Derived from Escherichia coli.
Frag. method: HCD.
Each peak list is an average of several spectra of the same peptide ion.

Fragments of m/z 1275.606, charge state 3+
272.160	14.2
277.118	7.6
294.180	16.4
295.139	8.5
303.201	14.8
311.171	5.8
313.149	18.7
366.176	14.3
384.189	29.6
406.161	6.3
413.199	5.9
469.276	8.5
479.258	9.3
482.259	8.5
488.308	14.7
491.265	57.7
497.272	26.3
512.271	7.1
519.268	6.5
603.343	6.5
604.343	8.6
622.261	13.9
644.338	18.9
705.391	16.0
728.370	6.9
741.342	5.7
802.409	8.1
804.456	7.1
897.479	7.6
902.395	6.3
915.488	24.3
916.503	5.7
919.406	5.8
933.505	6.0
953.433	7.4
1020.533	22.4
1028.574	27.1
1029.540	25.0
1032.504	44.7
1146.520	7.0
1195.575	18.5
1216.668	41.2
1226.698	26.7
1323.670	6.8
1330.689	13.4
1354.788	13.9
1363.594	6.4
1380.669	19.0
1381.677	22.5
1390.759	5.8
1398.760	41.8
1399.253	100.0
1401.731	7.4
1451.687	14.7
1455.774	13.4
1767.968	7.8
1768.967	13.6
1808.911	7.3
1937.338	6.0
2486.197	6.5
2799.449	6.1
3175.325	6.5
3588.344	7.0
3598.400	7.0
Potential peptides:
1) FSLNC[Carbamidomethyl]PEAN[Deamidated]LSEWEQVIFEEANPVSEVTIGMVGK - fairly high, 90%
PTMs: carbamidomethylation on C5 and deamidation on N9 | Bonds covered: 13 of 33 | Source protein: CTP synthase (pyrG, P0A7E5)
Interpreted peaks:
y5	491.265
y12	1216.668
y9-H2O	915.488
y10	1020.533
y7	705.391
y3	303.201
int. TIG	272.160
b5	622.261
y13	1330.689
y6	604.343
y14	1401.731
y8	804.456
int. PVSEV	512.271
b12	1363.594
int. FEE	406.161
y9	933.505
int. PVSE	413.199
b8	919.406
int. NPV	311.171
y9-H2O isotope	916.503